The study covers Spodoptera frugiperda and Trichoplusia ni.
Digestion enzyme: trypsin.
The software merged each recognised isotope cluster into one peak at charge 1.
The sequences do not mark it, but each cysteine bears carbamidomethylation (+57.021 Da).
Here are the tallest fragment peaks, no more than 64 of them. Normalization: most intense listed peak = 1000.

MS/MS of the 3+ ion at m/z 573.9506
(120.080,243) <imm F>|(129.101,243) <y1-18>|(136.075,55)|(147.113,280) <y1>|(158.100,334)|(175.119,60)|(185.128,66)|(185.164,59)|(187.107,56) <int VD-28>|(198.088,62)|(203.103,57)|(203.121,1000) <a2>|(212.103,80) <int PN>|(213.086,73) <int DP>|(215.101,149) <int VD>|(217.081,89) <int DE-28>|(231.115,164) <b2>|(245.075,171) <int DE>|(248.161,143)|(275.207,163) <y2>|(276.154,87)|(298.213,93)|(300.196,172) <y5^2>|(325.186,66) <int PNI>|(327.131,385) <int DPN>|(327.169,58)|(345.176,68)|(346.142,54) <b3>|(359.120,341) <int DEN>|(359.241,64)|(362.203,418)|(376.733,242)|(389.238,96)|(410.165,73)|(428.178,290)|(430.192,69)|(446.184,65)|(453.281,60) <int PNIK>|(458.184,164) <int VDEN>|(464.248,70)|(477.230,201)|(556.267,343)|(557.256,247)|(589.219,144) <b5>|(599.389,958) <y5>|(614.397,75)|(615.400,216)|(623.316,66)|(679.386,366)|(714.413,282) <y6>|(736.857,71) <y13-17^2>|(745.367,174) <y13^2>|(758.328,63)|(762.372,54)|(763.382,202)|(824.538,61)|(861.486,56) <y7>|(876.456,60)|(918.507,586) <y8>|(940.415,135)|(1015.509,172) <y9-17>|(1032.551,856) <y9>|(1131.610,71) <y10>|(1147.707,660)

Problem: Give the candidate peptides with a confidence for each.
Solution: MVDENVNGFDPNIKK - 99%